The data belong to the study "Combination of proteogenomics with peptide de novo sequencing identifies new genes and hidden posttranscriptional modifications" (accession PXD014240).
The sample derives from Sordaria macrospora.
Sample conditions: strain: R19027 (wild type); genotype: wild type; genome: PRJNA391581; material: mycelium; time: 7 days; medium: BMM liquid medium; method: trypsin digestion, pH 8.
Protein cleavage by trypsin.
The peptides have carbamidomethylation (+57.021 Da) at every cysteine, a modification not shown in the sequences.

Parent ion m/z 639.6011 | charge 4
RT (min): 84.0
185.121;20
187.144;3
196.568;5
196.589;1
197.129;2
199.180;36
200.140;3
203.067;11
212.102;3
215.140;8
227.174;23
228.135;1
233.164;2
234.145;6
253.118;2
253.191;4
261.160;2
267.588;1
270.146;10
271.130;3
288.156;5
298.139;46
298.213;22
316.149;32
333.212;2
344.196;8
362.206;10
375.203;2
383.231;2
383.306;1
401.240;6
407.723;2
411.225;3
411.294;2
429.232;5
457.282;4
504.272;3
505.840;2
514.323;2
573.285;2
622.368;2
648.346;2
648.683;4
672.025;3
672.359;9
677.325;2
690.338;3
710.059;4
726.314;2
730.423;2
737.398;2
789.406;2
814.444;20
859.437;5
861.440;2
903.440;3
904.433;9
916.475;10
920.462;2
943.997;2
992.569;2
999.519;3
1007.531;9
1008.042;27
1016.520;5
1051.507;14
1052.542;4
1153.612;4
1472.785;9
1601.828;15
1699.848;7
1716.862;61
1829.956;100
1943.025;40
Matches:
1. N[+0.9840]SLILAILDEYRPNKPNVGNVSK, good, 95%
Modified residues: deamidation on N1
Calculated mass: 2554.3755 Da
Mass error: -0.1 ppm
Explained intensity: 69%
From protein: Biotin carboxylase (SMACR_09567, A0A8S8ZG96)
Position in protein: 973-995
Assignments:
234.15	y2
333.21	y3
504.27	y5
814.44	y8
407.72	y8^2
1153.61	y11
1472.79	y13
1601.83	y14
1716.86	y15
1829.96	y16
1943.03	y17
648.35	y17^3
1007.53	y18^2
672.03	y18^3
203.07	b2
316.15	b3
429.23	b4
1699.85	y15-NH3
298.14	b3-H2O
411.23	b4-H2O
288.16	a3
401.24	a4
199.18	int(LI-CO)
212.10	int(PN)
227.17	int(LI)
298.21	int(ILA)
411.29	int(LILA)
648.68	y17^3 13C